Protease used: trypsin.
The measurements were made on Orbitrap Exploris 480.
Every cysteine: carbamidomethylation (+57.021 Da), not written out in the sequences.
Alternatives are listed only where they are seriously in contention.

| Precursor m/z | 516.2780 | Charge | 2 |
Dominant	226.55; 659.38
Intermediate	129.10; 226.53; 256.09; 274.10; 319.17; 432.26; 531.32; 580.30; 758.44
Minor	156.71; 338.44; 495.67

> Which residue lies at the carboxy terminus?
Arginine (R)

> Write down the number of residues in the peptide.
10 amino acid residues.

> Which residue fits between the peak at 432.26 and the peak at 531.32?
The gap is 99.06, which matches valine (V), residue mass 99.07.

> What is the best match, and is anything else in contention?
{"GDTVQVISGR": "almost certain, 99%"}

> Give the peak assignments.
256.09 b3-H2O, 274.10 b3, 319.17 y3, 432.26 y4, 531.32 y5, 659.38 y6, 758.44 y7

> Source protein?
Large ribosomal subunit protein uL24 (rplX, A0A172T0U0, Fervidobacterium pennivorans), residues 8 to 17 (shared; other genes: 1).

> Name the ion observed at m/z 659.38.
m/z 659.38 is assigned as y6, that is, the last 6 residues (QVISGR), charge 1+.

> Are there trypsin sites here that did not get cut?
None.

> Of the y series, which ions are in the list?
y3, y4, y5, y6 and y7.